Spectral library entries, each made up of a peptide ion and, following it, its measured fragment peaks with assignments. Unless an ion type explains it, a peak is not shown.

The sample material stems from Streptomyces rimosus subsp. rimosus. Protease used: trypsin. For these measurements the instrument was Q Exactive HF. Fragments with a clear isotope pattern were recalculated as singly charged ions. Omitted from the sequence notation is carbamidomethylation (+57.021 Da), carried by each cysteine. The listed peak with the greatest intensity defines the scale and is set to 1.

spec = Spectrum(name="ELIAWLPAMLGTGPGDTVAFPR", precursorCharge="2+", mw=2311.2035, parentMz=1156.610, ions={243.13: (0.06, "b2"), 258.12: (0.05, "int AW"), 272.17: (0.05, "y2"), 338.21: (0.04, "b3-H2O"), 356.22: (0.07, "b3"), 371.21: (0.05, "int IAW"), 409.25: (0.03, "b4-H2O"), 413.22: (0.01, "int LPAM"), 419.24: (0.02, "y3"), 427.26: (0.08, "b4"), 484.29: (0.03, "int LIAW"), 490.28: (0.02, "y4"), 585.34: (0.06, "a5"), 595.33: (0.03, "b5-H2O"), 613.34: (0.12, "b5"), 690.39: (0.13, "y6"), 698.43: (0.02, "a6"), 708.41: (0.01, "b6-H2O"), 726.42: (0.06, "b6"), 959.50: (0.06, "y9"), 1016.52: (0.09, "y10"), 1117.57: (0.05, "y11"), 1174.59: (0.18, "y12"), 1287.67: (0.10, "y13"), 1418.71: (0.05, "y14"), 1489.75: (0.04, "y15"), 1568.79: (0.07, "y16-H2O"), 1586.80: (1.00, "y16"), 1699.89: (0.17, "y17"), 1885.97: (0.04, "y18"), 1957.00: (0.02, "y19")})
P(correct): 99%

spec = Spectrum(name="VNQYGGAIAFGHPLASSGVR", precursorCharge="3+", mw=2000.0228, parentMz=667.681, ions={175.12: (0.12, "y1"), 197.09: (0.06, "b2-NH3"), 214.12: (0.14, "b2"), 243.11: (0.11, "int NQ"), 244.13: (0.04, "int SGV"), 325.15: (0.05, "b3-NH3"), 342.18: (0.10, "b3"), 349.15: (0.06, "int QYG"), 505.28: (0.06, "y5"), 683.36: (0.05, "y14-NH3^2"), 786.45: (1.00, "y8"), 874.44: (0.07, "b9"), 923.50: (0.21, "y9"), 980.53: (0.38, "y10"), 1127.60: (0.41, "y11"), 1198.64: (0.57, "y12"), 1311.72: (0.15, "y13"), 1382.76: (0.05, "y14"), 1439.79: (0.16, "y15"), 1496.80: (0.50, "y16"), 1659.86: (0.26, "y17"), 1769.91: (0.08, "y18-H2O")})
P(correct): 99%

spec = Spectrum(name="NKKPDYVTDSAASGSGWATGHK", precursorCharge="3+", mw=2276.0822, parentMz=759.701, ions={213.09: (0.08, "int PD"), 217.08: (0.09, "int TD"), 226.12: (0.19, "b2-NH3"), 230.11: (0.07, "int SAA"), 243.15: (0.15, "b2"), 284.17: (0.09, "y2"), 341.19: (0.13, "y3"), 376.15: (0.15, "int PDY"), 442.24: (0.19, "y4"), 475.22: (0.07, "int PDYV"), 513.28: (0.22, "y5"), 529.76: (0.05, "y11^2"), 531.27: (0.05, "b9^2"), 565.78: (0.07, "b10-H2O^2"), 601.30: (0.07, "b11-H2O^2"), 610.30: (0.12, "b11^2"), 691.30: (0.05, "int PDYVTD"), 699.37: (0.10, "y6"), 746.39: (0.04, "b6"), 756.38: (0.17, "y7"), 843.42: (0.25, "y8"), 845.46: (0.07, "b7"), 900.44: (0.47, "y9"), 945.42: (0.05, "y19-NH3^2"), 987.47: (1.00, "y10"), 1040.50: (0.13, "y11-H2O"), 1058.50: (0.65, "y11"), 1129.55: (0.14, "y12"), 1130.54: (0.04, "b10-H2O"), 1216.58: (0.09, "y13"), 1219.60: (0.04, "b11"), 1331.60: (0.04, "y14"), 1432.66: (0.09, "y15")})
P(correct): 99%

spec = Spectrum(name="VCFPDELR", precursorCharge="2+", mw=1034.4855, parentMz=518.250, ions={72.08: (0.84, "imm V"), 84.04: (0.05, "imm E-H2O"), 86.10: (1.00, "imm L/I"), 102.06: (0.10, "imm E"), 112.09: (0.06, "imm R-NH3"), 120.08: (0.91, "imm F"), 133.04: (0.05, "imm C(cam)"), 158.09: (0.07, "y1-NH3"), 175.12: (0.37, "y1"), 232.11: (0.12, "a2"), 260.11: (0.31, "b2"), 270.19: (0.09, "y2-H2O"), 288.20: (0.27, "y2"), 342.13: (0.08, "int PDE"), 417.25: (0.16, "y3"), 629.33: (0.74, "y5"), 776.40: (0.53, "y6"), 936.42: (0.11, "y7")})
P(correct): 99%